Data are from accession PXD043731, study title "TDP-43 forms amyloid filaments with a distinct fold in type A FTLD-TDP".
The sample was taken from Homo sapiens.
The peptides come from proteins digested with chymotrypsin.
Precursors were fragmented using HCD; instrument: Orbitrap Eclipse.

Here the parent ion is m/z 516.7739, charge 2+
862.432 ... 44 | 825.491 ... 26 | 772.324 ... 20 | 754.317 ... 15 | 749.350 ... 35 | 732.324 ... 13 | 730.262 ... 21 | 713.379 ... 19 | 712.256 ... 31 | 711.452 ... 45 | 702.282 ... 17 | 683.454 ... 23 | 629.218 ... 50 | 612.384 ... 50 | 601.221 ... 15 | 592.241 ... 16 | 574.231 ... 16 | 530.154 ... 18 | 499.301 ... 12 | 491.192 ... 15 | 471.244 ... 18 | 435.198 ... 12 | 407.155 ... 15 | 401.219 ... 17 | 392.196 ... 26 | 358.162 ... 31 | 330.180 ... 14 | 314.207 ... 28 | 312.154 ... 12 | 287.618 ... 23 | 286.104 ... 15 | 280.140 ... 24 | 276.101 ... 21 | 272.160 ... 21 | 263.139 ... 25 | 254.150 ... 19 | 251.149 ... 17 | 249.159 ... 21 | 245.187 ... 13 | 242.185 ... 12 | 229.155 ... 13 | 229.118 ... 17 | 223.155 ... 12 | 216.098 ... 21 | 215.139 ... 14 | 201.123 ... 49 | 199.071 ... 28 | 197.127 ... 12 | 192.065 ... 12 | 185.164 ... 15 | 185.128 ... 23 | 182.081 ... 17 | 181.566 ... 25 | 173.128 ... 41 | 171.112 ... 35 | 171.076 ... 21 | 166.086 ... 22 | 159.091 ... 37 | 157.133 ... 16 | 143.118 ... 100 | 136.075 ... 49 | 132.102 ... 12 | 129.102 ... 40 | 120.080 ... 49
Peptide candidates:
1. AVLDELKNM: less likely
Interpreted peaks: 392.20 = y3+ +KNM, 749.35 = y6+ +DEL, 862.43 = y7+ +L, 171.11 = b2+ +AV, 732.32 = y6-NH3+, 143.12 = a2+